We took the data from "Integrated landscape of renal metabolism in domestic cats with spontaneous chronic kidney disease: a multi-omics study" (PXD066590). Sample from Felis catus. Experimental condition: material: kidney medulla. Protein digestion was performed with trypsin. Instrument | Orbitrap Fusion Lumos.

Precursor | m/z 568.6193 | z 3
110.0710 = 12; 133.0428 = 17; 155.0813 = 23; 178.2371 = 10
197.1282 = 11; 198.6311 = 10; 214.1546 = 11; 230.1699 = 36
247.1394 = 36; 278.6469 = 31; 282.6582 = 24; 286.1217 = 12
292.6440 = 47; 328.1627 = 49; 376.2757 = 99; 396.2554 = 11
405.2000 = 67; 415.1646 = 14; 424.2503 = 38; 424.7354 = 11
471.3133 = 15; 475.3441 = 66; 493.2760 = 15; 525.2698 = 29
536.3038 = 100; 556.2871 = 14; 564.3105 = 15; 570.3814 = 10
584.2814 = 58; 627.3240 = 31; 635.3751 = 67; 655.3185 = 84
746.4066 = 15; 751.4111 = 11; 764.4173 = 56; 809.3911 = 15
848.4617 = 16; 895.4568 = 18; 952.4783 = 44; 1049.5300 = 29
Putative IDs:
* [+229.1629]-GHC[+57.0215]APGMEC[+57.0215]VK[+229.1629] [99%]
Mods: a TMT 6/10/11-plex tag on the N-terminus, carbamidomethylation on C3, carbamidomethylation on C9 and a TMT 6/10/11-plex tag on K11
Monoisotopic mass: 1702.8359 Da
Precursor mass error: +0.1 ppm
Bond coverage: 9 of 10
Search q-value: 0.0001
Organism: Felis catus
Precursor neutral mass: 1702.836 Da
Order taken from the database: G1-H2
Matched peaks:
110.0710 = 12 = H immonium; 133.0428 = 17 = C(cam) immonium; 155.0813 = 23 = internal PG; 178.2371 = 10 = n/a
197.1282 = 11 = n/a; 198.6311 = 10 = n/a; 214.1546 = 11 = n/a; 230.1699 = 36 = intact tag
247.1394 = 36 = n/a; 278.6469 = 31 = n/a; 282.6582 = 24 = n/a; 286.1217 = 12 = internal PGM
292.6440 = 47 = b3^2; 328.1627 = 49 = b4^2; 376.2757 = 99 = y1; 396.2554 = 11 = a2
405.2000 = 67 = b6^2; 415.1646 = 14 = internal PGME; 424.2503 = 38 = b2; 424.7354 = 11 = n/a
471.3133 = 15 = n/a; 475.3441 = 66 = y2; 493.2760 = 15 = n/a; 525.2698 = 29 = y7^2
536.3038 = 100 = n/a; 556.2871 = 14 = a3; 564.3105 = 15 = n/a; 570.3814 = 10 = n/a
584.2814 = 58 = b3; 627.3240 = 31 = a4; 635.3751 = 67 = y3; 655.3185 = 84 = b4
746.4066 = 15 = y4-H2O; 751.4111 = 11 = n/a; 764.4173 = 56 = y4; 809.3911 = 15 = b6
848.4617 = 16 = n/a; 895.4568 = 18 = y5; 952.4783 = 44 = y6; 1049.5300 = 29 = y7